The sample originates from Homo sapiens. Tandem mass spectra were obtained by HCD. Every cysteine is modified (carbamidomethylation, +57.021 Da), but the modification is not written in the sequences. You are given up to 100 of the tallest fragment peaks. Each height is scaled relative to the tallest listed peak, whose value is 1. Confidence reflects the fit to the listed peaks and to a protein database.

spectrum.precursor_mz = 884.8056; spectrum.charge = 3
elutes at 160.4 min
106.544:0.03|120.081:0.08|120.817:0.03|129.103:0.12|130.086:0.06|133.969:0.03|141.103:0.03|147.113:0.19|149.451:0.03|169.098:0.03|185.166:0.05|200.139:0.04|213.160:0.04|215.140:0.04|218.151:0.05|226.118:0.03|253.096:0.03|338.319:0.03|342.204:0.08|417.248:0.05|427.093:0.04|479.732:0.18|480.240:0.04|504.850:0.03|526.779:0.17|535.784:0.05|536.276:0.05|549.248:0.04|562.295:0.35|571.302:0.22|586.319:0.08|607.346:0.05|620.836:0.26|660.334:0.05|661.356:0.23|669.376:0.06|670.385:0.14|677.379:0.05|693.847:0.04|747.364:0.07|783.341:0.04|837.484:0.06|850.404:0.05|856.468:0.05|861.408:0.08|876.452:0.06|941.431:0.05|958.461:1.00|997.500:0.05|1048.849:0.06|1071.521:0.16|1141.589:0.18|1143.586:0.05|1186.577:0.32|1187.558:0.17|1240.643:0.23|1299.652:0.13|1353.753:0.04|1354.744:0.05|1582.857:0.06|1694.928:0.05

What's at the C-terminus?
Lysine (K).

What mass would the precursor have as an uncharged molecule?
2651.395 Da. Working: subtract the proton mass 1.00728 from the m/z, then multiply by 3.

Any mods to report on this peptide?
No modification to report.

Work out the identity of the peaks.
[(129.103, "y1-H2O"), (130.086, "y1-NH3"), (147.113, "y1"), (185.166, "int. LV-CO"), (200.139, "y2-H2O"), (213.160, "int. LV"), (218.151, "y2"), (342.204, "int. LLD"), (417.248, "y4"), (479.732, "y10²⁺"), (526.779, "b11-H2O²⁺"), (535.784, "b11²⁺"), (536.276, "y11²⁺"), (562.295, "b12-H2O²⁺"), (571.302, "b12²⁺"), (620.836, "b13²⁺"), (660.334, "y7"), (670.385, "b6"), (677.379, "b14²⁺"), (747.364, "y8"), (861.408, "y9"), (941.431, "y10-NH3"), (958.461, "y10"), (1141.589, "b12"), (1186.577, "y12"), (1299.652, "y13"), (1353.753, "b14"), (1582.857, "y16"), (1694.928, "b17")]

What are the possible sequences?
TAERLVGQGASAVLLDLPNSGGEAQAK
Reliability: firm
Could also be: none in contention

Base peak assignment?
m/z 958.461 = y10; the last 10 residues (PNSGGEAQAK), charge 1+.

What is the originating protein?
3-hydroxyacyl-CoA dehydrogenase type-2 (HSD17B10, Q99714), residues 26 to 52.